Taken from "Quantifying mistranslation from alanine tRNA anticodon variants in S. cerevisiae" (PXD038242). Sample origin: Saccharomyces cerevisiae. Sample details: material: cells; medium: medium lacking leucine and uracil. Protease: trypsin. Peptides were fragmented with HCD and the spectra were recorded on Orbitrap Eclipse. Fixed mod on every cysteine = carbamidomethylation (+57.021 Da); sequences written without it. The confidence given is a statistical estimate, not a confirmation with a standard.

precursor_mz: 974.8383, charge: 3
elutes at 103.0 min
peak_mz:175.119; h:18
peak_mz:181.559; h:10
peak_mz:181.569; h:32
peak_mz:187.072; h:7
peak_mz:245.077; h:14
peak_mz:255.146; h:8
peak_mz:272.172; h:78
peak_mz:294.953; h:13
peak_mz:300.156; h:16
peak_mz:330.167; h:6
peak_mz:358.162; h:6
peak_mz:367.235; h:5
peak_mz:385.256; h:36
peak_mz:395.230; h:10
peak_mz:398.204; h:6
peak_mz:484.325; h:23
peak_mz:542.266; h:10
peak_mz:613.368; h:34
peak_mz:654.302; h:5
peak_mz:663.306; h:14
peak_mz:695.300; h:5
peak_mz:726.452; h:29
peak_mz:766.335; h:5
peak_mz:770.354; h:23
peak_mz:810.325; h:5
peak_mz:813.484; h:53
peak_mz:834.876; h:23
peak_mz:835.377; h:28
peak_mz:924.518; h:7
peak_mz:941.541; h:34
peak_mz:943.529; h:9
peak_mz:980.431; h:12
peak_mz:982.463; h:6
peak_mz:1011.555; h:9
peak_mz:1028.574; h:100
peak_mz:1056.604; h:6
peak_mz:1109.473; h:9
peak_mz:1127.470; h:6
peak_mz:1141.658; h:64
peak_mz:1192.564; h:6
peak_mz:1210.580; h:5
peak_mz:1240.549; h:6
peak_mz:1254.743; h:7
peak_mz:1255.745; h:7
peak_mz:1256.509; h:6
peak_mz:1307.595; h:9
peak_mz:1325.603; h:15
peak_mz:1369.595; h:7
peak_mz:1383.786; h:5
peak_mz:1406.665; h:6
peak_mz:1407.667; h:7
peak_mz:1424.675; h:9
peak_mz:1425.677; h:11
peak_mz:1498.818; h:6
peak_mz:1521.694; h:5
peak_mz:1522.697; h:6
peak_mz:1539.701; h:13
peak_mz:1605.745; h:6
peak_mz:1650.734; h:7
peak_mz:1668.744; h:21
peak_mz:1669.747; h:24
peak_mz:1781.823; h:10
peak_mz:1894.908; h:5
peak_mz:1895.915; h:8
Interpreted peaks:
y1 +R: 175.12
y2 +P: 272.17
y3 +I: 385.26
y4 +V: 484.33
y5 +E: 613.37
y6 +L: 726.45
y7 +S: 813.48
y8 +Q: 941.54
y9 +S: 1028.57
y10 +L: 1141.66
y11 +I: 1254.74
y12 +E: 1383.79
y13 +D: 1498.82
b2 +EG: 187.07
b3 +I: 300.16
b9: 982.46
b11 +LD: 1210.58
b12 +D: 1325.60
b12++: 663.31
b13 +V: 1424.68
b14 +D: 1539.70
b14++: 770.35
b15 +E: 1668.74
b15++: 834.88
b16 +I: 1781.82
b17 +L: 1894.91
y2-NH3: 255.15
y8-NH3: 924.52
y9-NH3: 1011.56
b4-H2O: 395.23
b5-H2O: 542.27
b11-H2O: 1192.56
b12-H2O: 1307.60
b12-H2O++: 654.30
b13-H2O: 1406.67
b14-H2O: 1521.69
b15-H2O: 1650.73
DE internal: 245.08
SLE internal: 330.17
DEI internal: 358.16
b15++ isotope: 835.38
y11 isotope: 1255.75
b13-H2O isotope: 1407.67
b13 isotope: 1425.68
b14-H2O isotope: 1522.70
b15 isotope: 1669.75
b17 isotope: 1895.92
First choice: EGILM[Oxidation]AVDHLDDVDEILSQSLEVIPR (99%)
Modified residues: oxidation on M5
Calculated monoisotopic mass: 2921.4692 Da
Precursor error: +8.2 ppm
Backbone bonds with an ion: 18 of 25
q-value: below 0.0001
Protein match: Acetyl-CoA carboxylase (ACC1, Q00955)
Location: 1174-1199
Measured neutral mass: 2921.493 Da
Stretches of unproven order: E1-G2, L4-H9, L10-D11